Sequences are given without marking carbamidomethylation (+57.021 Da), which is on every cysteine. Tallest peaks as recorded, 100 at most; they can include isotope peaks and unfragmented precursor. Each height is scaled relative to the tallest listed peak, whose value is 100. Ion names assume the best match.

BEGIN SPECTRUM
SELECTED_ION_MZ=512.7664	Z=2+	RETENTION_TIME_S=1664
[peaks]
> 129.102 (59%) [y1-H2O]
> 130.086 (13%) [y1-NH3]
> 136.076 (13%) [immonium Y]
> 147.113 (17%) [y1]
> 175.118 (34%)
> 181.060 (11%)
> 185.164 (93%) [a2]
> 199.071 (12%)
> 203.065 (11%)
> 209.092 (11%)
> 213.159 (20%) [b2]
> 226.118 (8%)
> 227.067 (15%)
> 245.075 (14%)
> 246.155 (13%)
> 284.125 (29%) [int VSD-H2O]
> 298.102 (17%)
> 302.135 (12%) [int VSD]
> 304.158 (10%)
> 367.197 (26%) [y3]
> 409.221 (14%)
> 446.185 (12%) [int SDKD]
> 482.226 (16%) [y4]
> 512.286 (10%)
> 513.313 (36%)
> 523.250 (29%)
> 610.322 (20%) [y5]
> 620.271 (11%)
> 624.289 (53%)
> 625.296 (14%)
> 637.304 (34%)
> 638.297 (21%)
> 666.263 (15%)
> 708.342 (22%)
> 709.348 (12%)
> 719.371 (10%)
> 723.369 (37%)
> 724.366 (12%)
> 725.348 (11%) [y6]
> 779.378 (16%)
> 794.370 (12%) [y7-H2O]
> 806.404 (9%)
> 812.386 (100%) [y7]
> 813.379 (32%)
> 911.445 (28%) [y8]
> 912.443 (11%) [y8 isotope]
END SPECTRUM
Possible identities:
1. IVSDKDGYK: confident, 99%
Formula: C45H73N11O16; Share of listed intensity explained: 47%; Backbone bonds with an ion: 7 of 8; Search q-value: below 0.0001; Residues whose order the peaks leave open: G7-Y8
Further peaks fit a co-eluting peptide: EDAANNYAR (2+, m/z 512.23): y1 (175.118) | b2 (245.075) | y2 (246.155) | y3 (409.221) | y5 (637.304) | y6 (708.342) | y7 (779.378)

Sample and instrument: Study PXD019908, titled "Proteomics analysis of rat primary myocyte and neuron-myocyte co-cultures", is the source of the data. Sampled organism(s): Rattus norvegicus. The proteins underwent trypsin digestion. Measurements were performed with Q Exactive as the instrument.